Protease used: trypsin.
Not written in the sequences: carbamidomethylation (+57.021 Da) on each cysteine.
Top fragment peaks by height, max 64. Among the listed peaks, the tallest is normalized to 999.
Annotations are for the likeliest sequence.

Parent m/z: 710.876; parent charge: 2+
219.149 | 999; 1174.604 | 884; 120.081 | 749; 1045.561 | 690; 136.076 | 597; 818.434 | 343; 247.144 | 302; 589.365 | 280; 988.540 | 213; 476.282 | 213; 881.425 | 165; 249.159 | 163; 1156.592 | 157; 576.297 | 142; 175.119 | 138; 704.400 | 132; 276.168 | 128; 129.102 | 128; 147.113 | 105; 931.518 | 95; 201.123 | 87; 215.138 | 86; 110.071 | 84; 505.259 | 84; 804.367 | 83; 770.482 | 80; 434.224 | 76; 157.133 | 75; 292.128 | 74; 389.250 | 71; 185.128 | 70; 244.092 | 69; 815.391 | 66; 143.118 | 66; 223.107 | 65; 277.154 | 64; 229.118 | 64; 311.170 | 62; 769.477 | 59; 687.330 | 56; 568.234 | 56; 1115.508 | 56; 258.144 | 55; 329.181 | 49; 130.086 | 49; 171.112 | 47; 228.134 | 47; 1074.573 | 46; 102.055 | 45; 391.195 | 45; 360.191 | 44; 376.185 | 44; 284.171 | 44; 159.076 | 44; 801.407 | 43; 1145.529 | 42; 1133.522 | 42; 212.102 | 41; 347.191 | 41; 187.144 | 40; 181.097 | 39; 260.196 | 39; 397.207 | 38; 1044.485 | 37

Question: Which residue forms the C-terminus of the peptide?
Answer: Arginine, written R.

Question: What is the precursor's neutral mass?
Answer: 1419.737 Da. Working: subtract the proton mass 1.00728 from the m/z, then multiply by 2.

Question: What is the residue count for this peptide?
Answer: 13 residues long.

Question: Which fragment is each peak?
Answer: 175.12 y1 +R | 276.17 y2 +T | 389.25 y3 +I | 476.28 y4 +S | 589.37 y5 +L | 818.43 y7 +ND | 931.52 y8 +L | 988.54 y9 +G | 1045.56 y10 +G | 1174.60 y11 +E | 247.14 b2 +FV | 376.19 b3 +E | 801.41 y7-17 | 1156.59 y11-18 | 219.15 a2 | 143.12 internal GL-28 | 171.11 internal GL | 187.14 internal IT-28 | 201.12 internal LS | 215.14 internal IT | 228.13 internal LN | 229.12 internal VE | 244.09 internal EGG | 102.06 imm(E) | 120.08 imm(F)

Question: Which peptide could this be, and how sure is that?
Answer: FVEGGLNDLSITR [confident]

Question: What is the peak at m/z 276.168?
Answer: The identity of the m/z 276.168 peak is y2: the last 2 residues (TR), charge 1+.

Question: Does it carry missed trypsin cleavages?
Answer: No missed cleavages.

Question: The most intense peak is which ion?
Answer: It is a2 at m/z 219.149: the first 2 residues (FV), charge 1+, minus CO.

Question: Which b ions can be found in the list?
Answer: b2 and b3.